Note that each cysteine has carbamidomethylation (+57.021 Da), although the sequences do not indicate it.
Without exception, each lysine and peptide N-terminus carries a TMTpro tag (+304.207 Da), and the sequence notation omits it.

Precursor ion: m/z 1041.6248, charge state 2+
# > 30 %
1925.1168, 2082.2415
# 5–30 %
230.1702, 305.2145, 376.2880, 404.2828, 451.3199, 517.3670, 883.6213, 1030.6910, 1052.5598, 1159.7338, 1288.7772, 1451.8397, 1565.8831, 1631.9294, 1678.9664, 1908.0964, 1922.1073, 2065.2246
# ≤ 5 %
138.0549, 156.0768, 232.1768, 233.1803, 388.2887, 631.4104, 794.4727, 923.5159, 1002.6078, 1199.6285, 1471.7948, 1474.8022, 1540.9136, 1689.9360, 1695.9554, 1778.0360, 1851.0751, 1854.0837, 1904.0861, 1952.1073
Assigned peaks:
451.3199 y_1
883.6213 y_2
1030.6910 y_3
1159.7338 y_4
1288.7772 y_5
1451.8397 y_6
1565.8831 y_7
1678.9664 y_8
404.2828 b_1
517.3670 b_2
631.4104 b_3
794.4727 b_4
923.5159 b_5
1052.5598 b_6
1199.6285 b_7
1631.9294 b_8
376.2880 a_1
2082.2415 parent
305.2145 intact tag
Top candidate: VINYEEFKK
Est. probability: 99%
PTMs: only the fixed ones
Calculated mass: 2081.2343 Da
Mass error: +0.4 ppm
Intensity explained: 63%
Bonds covered: 8 of 8
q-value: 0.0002
Protein match: Tubulin polymerization-promoting protein family member 3 (Tppp3, Q5PPN5)
Measured neutral mass: 2081.235 Da
Order taken from the database: none

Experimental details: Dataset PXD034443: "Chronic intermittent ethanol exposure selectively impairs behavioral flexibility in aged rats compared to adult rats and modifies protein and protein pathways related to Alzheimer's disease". The sample was sourced from Rattus norvegicus. The sample: material: hippocampus; time: aged (70 weeks old at start); tmt mix: ethanol gavage and water gavage rats; fraction: 12. The protein sample was treated with trypsin for digestion. Measurements were performed with Q Exactive HF as the instrument.